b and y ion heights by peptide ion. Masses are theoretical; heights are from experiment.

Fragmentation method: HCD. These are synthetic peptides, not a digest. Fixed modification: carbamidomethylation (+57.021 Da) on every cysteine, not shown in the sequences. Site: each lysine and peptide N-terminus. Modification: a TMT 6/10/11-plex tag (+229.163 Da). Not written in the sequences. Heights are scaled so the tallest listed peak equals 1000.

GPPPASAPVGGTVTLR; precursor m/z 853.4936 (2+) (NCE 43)
175.119[330][y1]  287.192[1000][b1]  288.203[90][y2]  384.244[340][b2]  389.251[50][y3]  481.297[20][b3]  488.319[40][y4]  529.304[10][y11^2]  589.367[20][y5]  613.349[20][y13^2]
646.388[30][y6]  649.387[80][b5]  661.875[70][y14^2]  703.410[90][y7]  710.401[10][y15^2]  736.419[140][b6]  802.478[30][y8]  807.456[200][b7]  899.531[270][y9]  904.509[10][b8]
970.568[80][y10]  1003.577[30][b9]  1057.600[80][y11]  1128.637[50][y12]  1225.690[150][y13]  1322.743[100][y14]  1419.795[40][y15]  1531.868[10][b15]

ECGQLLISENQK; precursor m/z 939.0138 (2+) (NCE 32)
359.213[244][b1]  376.276[250][y1]  504.334[134][y2]  519.243[116][b2]  576.265[93][b3]  618.377[238][y3]  704.323[349][b4]  747.420[116][y4]  817.408[419][b5]  834.452[582][y5]
930.492[1000][b6]  947.536[308][y6]  1043.576[366][b7]  1060.620[233][y7]  1130.608[76][b8]  1173.704[122][y8]  1259.650[76][b9]  1301.763[29][y9]  1358.784[64][y10]  1373.693[58][b10]
1501.752[47][b11]  1518.815[87][y11]

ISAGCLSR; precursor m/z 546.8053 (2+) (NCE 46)
175.119[1000][y1]  262.151[170][y2]  343.254[330][b1]  375.235[100][y3]  430.286[320][b2]  501.323[380][b3]  535.266[60][y4]  558.345[690][b4]  592.287[120][y5]  663.324[90][y6]
718.376[490][b5]  750.356[390][y7]  831.460[30][b6]

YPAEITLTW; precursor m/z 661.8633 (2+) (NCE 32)
205.097[340][y1]  306.145[490][y2]  393.234[230][b1]  561.323[200][b3]  690.366[1000][b4]  803.450[590][b5]  904.498[720][b6]  1017.582[250][b7]  1118.630[100][b8]

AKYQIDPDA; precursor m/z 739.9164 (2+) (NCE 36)
205.082[20][y2]  301.207[30][b1]  302.135[140][y3]  417.162[30][y4]  475.297[360][b4^2]  531.839[90][b5^2]  589.353[1000][b6^2]  637.879[10][b7^2]  658.465[40][b2]  695.393[100][b8^2]
821.529[30][b3]  949.587[70][b4]  1062.671[20][b5]  1177.698[70][b6]

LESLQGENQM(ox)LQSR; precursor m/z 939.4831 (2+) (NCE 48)
175.119[730][y1]  262.151[220][y2]  343.254[830][b1]  390.210[150][y3]  472.297[1000][b2]  503.294[200][y4]  559.329[850][b3]  672.413[310][b4]  800.472[250][b5]  857.493[120][b6]
986.536[100][b7]  1100.578[60][b8]  1228.637[10][b9]

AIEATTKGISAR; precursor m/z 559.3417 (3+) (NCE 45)
175.119[1000][y1]  246.156[120][y2]  301.207[940][b1]  333.188[120][y3]  414.291[500][b2]  430.779[30][y6^2]  446.272[60][y4]  481.303[40][y7^2]  503.294[260][y5]  531.827[40][y8^2]
543.334[750][b3]  567.346[120][y9^2]  587.366[200][b7^2]  614.371[410][b4]  615.877[340][b8^2]  631.867[80][y10^2]  672.419[70][b9^2]  688.409[200][y11^2]  715.419[220][b5]  715.935[50][b10^2]
751.453[100][b11^2]  816.466[110][b6]  860.552[60][y6]  961.599[70][y7]  1062.647[80][y8]  1133.684[90][y9]  1262.727[90][y10]  1375.811[20][y11]

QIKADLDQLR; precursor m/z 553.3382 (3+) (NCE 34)
175.119[300][y1]  288.203[30][y2]  358.229[120][b1]  414.789[110][b3^2]  416.262[550][y3]  450.308[70][b4^2]  471.313[40][b2]  507.821[950][b5^2]  531.289[20][y4]  564.363[120][b6^2]
594.351[90][y8^2]  621.877[1000][b7^2]  644.373[280][y5]  650.893[120][y9^2]  685.906[350][b8^2]  742.448[140][b9^2]  759.400[20][y6]  830.437[30][y7]

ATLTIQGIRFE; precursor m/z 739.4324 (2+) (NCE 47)
148.060[30][y1]  295.129[160][y2]  301.207[430][b1]  402.255[490][b2]  451.230[100][y3]  515.339[530][b3]  564.314[70][y4]  592.372[30][b9^2]  616.387[1000][b4]  621.336[140][y5]
729.471[250][b5]  749.394[70][y6]  857.529[160][b6]  862.478[100][y7]  914.551[150][b7]  963.526[100][y8]  1027.635[60][b8]  1076.610[80][y9]  1177.658[90][y10]

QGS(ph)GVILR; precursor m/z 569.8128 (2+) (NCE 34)
175.119[1000][y1]  288.203[220][y2]  358.229[230][b1]  401.287[300][y3]  415.250[90][b2]  500.355[40][y4]  557.377[400][y5]  738.339[170][b5]  851.423[130][b6]  964.507[50][b7]